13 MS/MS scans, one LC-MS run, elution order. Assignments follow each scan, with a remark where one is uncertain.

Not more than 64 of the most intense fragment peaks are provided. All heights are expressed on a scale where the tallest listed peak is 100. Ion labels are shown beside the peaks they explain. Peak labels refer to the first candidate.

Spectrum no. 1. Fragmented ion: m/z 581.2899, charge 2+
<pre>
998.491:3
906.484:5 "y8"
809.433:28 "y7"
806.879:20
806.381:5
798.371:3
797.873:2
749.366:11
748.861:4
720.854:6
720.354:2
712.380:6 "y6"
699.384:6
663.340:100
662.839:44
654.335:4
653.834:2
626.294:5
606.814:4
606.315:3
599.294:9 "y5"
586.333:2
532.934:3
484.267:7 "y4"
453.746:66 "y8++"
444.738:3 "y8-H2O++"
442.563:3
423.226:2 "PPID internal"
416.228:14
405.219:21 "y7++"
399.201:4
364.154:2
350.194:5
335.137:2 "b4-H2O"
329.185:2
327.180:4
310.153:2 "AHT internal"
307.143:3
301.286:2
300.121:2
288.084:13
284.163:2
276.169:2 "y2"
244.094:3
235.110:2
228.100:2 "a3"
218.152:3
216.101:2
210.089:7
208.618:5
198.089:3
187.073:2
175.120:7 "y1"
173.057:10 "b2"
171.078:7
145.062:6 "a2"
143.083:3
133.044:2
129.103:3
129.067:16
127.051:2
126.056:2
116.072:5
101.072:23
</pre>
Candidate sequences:
1) DGT(-18.01)PPIDAHTR (0.85)

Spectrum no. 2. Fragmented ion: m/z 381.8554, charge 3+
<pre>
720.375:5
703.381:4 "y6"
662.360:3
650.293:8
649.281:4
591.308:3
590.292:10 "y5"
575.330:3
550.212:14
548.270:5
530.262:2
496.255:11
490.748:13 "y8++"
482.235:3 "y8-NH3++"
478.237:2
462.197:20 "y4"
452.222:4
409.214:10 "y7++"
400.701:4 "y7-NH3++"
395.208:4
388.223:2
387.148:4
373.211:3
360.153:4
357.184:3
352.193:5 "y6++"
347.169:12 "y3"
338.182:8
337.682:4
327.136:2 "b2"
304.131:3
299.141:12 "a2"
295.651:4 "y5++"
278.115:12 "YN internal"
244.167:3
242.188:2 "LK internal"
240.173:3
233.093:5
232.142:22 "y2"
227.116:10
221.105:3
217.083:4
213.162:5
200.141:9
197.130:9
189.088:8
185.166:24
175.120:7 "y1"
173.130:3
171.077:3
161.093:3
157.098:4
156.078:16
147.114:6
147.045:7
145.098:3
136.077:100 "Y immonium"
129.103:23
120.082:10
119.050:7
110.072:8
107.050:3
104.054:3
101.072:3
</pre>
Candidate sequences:
1) YYNLKN(+0.98)DGR (0.99)

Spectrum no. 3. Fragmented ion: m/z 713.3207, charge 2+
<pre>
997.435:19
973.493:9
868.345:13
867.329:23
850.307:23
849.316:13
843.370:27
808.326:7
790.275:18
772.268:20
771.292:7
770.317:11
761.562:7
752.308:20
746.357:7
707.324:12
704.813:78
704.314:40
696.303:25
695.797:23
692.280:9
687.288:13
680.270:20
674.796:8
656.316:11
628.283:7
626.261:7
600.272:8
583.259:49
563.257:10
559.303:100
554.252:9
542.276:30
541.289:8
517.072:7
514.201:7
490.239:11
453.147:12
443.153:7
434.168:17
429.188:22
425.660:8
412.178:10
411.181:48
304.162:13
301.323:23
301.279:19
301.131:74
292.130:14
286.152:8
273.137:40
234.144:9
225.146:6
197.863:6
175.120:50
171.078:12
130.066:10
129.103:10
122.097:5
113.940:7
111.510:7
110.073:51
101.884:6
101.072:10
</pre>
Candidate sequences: no confident match

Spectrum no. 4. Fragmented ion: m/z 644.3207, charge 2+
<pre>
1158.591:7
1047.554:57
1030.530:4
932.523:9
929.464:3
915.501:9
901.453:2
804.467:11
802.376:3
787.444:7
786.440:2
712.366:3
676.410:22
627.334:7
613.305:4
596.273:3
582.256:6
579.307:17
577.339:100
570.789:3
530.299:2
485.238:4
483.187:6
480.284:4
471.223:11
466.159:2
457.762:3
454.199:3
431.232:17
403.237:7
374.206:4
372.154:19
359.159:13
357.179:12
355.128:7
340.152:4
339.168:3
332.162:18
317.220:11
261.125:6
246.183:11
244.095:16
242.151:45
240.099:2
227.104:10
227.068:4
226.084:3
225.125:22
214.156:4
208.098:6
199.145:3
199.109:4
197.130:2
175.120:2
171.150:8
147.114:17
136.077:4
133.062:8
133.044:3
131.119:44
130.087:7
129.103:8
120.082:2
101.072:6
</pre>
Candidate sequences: no confident match

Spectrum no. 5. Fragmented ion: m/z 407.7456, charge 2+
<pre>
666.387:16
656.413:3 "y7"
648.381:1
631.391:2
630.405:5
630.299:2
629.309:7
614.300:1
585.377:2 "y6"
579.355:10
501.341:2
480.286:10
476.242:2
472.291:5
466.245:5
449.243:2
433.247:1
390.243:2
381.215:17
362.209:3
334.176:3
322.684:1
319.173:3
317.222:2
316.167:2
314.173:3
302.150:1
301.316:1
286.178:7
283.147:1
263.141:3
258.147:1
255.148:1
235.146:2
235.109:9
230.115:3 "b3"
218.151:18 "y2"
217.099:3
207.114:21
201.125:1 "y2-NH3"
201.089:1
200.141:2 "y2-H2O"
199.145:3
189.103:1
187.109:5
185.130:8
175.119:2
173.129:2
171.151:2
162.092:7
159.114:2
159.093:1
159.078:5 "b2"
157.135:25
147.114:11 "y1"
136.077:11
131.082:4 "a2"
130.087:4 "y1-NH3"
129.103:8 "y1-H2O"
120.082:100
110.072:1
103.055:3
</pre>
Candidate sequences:
1) TGAAPAKAK (0.40)

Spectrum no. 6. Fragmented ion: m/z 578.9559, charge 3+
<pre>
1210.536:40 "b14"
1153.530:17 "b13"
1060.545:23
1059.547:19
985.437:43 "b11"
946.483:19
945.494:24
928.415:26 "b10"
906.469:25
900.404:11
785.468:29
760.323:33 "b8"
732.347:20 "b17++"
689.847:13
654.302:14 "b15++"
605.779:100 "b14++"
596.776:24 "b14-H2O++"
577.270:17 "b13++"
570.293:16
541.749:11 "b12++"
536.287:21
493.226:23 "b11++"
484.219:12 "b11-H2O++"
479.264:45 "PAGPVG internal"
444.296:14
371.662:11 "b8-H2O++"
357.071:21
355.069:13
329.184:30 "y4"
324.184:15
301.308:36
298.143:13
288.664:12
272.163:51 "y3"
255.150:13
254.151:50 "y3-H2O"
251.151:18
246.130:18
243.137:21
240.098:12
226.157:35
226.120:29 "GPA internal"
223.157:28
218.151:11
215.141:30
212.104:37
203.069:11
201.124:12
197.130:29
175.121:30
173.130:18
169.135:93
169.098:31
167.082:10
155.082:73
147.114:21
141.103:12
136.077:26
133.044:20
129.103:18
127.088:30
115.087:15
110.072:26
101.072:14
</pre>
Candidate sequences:
1) SGDRGETGPAGPAGPVGPVG (0.90)

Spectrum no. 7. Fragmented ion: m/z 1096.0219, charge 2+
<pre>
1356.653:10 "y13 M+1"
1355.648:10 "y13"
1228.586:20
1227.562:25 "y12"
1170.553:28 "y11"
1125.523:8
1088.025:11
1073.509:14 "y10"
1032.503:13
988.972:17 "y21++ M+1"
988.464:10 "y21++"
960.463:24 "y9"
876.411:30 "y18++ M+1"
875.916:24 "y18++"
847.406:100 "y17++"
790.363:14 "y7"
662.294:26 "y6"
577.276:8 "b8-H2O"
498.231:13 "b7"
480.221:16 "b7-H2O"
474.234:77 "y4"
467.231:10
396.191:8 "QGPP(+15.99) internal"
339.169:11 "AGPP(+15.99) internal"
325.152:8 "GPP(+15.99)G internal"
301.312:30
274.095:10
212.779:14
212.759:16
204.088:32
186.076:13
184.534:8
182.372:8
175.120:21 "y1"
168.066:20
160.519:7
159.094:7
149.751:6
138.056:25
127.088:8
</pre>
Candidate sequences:
1) GASGPAGPP(+15.99)GAQGPP(+15.99)GLQGMP(+15.99)GER (0.75)

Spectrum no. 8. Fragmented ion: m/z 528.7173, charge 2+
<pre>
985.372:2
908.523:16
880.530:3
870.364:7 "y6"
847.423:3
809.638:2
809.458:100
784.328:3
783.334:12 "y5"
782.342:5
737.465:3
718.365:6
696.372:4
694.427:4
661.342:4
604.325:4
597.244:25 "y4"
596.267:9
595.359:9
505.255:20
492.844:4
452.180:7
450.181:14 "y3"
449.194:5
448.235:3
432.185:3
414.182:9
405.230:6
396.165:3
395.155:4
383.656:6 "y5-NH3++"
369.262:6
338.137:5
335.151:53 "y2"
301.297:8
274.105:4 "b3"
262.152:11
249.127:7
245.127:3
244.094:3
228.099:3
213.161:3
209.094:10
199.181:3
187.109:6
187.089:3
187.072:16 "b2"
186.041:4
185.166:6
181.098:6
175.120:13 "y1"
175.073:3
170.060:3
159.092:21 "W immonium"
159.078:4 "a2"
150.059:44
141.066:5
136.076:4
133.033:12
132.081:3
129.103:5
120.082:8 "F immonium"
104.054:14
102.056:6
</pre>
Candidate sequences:
1) AN(+0.98)SWFN(+0.98)C(+57.02)R (0.99)

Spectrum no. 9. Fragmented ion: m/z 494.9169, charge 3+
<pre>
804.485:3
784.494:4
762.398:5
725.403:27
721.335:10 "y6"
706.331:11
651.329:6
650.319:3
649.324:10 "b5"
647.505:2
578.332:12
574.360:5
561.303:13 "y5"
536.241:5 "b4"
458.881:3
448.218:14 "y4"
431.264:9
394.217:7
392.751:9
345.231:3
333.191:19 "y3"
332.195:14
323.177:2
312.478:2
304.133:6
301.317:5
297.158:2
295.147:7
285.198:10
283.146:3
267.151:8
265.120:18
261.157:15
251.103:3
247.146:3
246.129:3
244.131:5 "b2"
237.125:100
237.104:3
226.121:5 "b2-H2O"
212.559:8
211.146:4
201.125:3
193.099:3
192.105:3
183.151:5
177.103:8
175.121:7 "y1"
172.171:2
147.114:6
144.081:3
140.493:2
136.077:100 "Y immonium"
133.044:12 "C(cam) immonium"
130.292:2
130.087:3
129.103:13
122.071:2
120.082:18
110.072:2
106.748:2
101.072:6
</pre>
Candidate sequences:
1) KDYELLC(+57.02)LDGTR (0.99)

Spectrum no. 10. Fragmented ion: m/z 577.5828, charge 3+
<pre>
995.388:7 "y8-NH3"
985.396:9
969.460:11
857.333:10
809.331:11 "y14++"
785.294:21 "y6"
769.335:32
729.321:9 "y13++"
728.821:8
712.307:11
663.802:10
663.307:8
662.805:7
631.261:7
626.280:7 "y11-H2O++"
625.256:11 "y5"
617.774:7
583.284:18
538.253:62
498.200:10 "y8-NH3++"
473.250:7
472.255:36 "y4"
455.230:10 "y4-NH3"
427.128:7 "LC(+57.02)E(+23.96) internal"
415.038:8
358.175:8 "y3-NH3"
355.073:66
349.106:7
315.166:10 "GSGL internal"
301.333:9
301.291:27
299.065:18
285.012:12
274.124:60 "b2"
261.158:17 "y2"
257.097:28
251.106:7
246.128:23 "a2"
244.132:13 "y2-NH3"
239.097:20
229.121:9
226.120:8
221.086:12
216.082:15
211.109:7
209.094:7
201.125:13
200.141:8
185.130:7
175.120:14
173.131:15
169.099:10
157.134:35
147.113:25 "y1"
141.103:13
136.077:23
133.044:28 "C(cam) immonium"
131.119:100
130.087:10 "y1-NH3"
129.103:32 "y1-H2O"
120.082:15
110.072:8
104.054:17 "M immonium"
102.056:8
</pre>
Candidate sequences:
1) LC(+57.02)MGSGLNLC(+57.02)EPNNK, carrying an aluminium ion in place of three protons (+23.958 Da) at an undetermined site (0.90)

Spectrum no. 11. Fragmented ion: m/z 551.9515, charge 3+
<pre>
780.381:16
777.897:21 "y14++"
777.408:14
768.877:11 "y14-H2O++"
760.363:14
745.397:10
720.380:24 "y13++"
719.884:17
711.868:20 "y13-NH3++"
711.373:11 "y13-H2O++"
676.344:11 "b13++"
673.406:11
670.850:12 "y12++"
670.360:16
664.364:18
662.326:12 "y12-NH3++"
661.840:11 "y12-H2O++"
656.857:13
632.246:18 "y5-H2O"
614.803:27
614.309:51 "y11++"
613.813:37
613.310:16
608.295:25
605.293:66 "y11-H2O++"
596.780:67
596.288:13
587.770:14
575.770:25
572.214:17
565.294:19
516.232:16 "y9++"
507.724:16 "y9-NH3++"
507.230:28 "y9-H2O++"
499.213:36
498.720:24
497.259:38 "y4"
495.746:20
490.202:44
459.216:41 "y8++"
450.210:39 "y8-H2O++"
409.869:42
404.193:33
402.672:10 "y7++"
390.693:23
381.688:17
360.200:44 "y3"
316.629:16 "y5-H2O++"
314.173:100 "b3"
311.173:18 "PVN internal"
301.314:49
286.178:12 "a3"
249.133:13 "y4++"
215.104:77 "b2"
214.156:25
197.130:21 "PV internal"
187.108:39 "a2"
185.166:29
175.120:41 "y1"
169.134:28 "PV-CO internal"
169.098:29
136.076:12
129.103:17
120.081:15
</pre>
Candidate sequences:
1) VDVIPVNLPGEHGQR with an aluminium ion in place of three protons (+23.958 Da); the site is not settled (0.90)

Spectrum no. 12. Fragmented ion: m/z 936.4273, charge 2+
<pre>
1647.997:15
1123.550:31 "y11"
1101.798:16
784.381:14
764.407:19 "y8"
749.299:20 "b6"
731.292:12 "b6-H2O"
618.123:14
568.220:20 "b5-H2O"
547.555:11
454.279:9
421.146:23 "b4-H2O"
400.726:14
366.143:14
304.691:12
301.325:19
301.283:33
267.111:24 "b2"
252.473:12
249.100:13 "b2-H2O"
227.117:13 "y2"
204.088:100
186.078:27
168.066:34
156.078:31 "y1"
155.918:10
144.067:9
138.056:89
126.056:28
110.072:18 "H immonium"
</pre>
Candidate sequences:
1) EHGDFYPFDGPGNVLAH (0.90)

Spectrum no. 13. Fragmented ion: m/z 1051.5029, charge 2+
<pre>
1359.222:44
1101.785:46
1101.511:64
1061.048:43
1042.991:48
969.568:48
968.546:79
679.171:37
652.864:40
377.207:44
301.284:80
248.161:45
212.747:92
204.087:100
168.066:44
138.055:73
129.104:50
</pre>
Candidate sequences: unidentified

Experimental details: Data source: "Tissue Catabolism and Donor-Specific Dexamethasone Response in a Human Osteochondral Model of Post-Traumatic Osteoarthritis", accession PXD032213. Sample species: Homo sapiens. enzyme=trypsin. The peptide ions were fragmented by HCD; the mass spectrometer was Q Exactive HF-X.